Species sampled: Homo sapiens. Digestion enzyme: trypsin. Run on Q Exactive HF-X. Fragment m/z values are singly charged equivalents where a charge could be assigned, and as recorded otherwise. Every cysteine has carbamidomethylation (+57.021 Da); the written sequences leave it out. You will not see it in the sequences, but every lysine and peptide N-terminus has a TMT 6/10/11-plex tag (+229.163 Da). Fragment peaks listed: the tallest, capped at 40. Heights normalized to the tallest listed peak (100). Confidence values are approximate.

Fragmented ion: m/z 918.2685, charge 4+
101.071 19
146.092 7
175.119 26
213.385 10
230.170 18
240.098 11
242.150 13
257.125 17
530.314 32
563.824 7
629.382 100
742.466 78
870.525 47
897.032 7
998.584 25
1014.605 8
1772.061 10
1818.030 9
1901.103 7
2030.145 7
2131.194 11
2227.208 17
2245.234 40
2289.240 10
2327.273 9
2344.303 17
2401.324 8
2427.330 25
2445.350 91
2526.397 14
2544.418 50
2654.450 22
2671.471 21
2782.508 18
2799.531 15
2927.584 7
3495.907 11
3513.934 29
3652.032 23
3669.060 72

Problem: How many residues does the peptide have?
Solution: Residues: 28.

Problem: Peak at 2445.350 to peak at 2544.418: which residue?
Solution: With a residue mass of 99.068, valine (V) matches the gap of 99.068.

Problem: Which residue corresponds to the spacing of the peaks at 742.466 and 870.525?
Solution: Subtraction gives 128.059, which matches the residue mass of glutamine (Q) (128.059).

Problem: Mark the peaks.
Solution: 175.12 [y1]; 1014.61 [y8]; 1772.06 [y13]; 1901.10 [y14]; 2030.15 [y15]; 2131.19 [y16]; 2245.23 [y17]; 2344.30 [y18]; 2445.35 [y19]; 2544.42 [y20]; 530.31 [b3]; 629.38 [b4]; 742.47 [b5]; 870.53 [b6]; 998.58 [b7]; 2227.21 [y17-H2O]; 2327.27 [y18-NH3]; 2427.33 [y19-H2O]; 2526.40 [y20-H2O]; 2654.45 [y21-H2O]; 2782.51 [y22-H2O]; 242.15 [int LQ]; 257.13 [int QQ]; 101.07 [immonium Q]; 230.17 [whole tag]

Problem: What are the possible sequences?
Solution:
  QTAVLQQQVTVNTEELKGTEVQLTELRR (99%)

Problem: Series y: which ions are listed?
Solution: y1, y8, y13, y14, y15, y16, y17, y18, y19 and y20.